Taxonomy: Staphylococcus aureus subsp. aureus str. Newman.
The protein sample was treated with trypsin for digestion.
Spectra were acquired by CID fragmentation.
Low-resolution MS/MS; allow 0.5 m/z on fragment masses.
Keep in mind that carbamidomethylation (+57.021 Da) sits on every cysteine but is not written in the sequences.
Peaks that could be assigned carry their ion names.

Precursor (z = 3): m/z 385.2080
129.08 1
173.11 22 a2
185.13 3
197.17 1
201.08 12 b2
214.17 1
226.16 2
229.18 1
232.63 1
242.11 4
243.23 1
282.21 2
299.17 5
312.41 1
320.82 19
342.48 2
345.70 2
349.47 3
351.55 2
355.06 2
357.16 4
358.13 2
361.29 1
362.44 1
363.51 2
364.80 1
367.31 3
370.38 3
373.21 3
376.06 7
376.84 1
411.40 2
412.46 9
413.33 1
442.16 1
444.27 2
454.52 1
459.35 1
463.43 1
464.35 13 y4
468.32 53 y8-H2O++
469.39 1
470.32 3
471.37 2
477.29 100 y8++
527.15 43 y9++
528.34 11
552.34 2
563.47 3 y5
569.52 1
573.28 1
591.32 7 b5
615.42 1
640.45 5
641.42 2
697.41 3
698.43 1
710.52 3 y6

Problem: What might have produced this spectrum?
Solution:
  TVENFVTHAK(+8.01), 99%

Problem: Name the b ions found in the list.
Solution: b2 and b5.

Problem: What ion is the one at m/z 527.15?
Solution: m/z 527.15 is due to y9++, that is, the last 9 residues (VENFVTHAK), charge 2+.